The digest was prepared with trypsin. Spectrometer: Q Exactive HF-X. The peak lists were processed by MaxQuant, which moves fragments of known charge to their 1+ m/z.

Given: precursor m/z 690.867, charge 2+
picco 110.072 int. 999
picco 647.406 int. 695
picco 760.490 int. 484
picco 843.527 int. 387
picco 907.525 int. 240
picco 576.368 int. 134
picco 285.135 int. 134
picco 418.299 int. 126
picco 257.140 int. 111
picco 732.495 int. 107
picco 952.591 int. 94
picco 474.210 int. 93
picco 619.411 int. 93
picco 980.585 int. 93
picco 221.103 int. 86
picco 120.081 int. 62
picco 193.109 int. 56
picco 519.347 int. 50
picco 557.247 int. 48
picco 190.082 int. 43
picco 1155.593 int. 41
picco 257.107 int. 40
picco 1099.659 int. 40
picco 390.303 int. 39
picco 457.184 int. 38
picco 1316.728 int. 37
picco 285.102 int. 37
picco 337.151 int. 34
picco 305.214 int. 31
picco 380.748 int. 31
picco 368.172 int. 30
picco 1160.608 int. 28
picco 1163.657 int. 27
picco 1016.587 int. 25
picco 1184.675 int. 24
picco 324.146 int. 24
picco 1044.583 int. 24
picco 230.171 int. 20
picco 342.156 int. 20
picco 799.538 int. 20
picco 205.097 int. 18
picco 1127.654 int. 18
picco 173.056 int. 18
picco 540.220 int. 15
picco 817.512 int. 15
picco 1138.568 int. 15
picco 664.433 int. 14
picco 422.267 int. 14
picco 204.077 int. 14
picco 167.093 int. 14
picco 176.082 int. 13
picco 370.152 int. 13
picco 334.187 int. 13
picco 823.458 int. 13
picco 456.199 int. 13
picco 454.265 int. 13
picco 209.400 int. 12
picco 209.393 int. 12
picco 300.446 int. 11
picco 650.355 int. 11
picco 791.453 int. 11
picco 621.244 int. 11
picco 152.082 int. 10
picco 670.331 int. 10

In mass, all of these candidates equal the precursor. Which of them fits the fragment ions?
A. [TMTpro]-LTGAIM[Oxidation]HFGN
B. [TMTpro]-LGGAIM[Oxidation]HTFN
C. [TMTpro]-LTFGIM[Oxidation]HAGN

Option: A; peptide: [TMTpro]-LTGAIM[Oxidation]HFGN. How many b and y ions match? 11 for A, 1 for B and 3 for C.

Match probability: 0.99
Ions assigned:
* 110.072 = Imm-H
* 647.406 = b4
* 760.490 = b5
* 843.527 = b6-64
* 907.525 = b6
* 576.368 = b3
* 285.135 = internal HF
* 418.299 = b1
* 257.140 = internal HF-28
* 732.495 = a5
* 474.210 = y4
* 619.411 = a4
* 980.585 = b7-64
* 120.081 = Imm-F
* 519.347 = b2
* 557.247 = y5-64
* 190.082 = y2
* 257.107 = internal M[Oxidation]H-28
* 390.303 = a1
* 457.184 = y4-17
* 285.102 = internal M[Oxidation]H
* 337.151 = y3
* 305.214 = whole tag
* 1016.587 = a7
* 1184.675 = b9-64
* 1044.583 = b7
* 342.156 = internal HFG
* 205.097 = internal FG
* 1127.654 = b8-64
* 173.056 = y2-17
* 456.199 = y4-18
* 621.244 = y5
* 670.331 = y6-64